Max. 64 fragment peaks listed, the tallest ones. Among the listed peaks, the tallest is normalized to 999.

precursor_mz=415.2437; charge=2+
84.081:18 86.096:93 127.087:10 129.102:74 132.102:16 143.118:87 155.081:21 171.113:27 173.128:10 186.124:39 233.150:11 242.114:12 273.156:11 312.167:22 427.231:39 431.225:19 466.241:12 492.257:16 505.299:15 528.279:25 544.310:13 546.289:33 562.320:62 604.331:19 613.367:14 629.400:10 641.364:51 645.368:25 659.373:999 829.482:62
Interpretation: GLPGSGKTI (very strong, 99%)
Chemical formula: C36H64N10O12; Monoisotopic mass: 828.4705 Da; Mass error: +2.8 ppm; Backbone bonds with an ion: 5 of 8; Neutral mass: 828.473 Da; Order not fixed by the main ion series: G1-L2, S5-K7
Peak assignments:
  84.081 imm(K-NH3)
  86.096 imm(L/I)
  127.087 internal-PG-CO
  132.102 y1
  143.118 a2
  155.081 internal-PG
  171.113 b2
  186.124 internal-GK
  233.150 y2
  242.114 internal-PGS
  273.156 internal-SGK
  427.231 internal-PGSGK
  505.299 y5
  528.279 internal-PGSGKT
  544.310 y6-H2O
  562.320 y6
  641.364 y7-H2O
  659.373 y7
  829.482 parent

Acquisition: Organism: Homo sapiens. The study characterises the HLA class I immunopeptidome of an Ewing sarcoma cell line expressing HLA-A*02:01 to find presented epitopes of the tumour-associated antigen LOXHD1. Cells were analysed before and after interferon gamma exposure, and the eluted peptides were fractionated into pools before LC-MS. Sample conditions: run type: fraction series; strain: SK-N-MC expressing HLA-A*02:01; material: cells; health: Ewing sarcoma; treatment: untreated; extract: HLA class I peptides (bb7.2 immunoprecipitation); fraction: 3. No protease digestion was performed before the peptides were measured. Instrument | Orbitrap Fusion.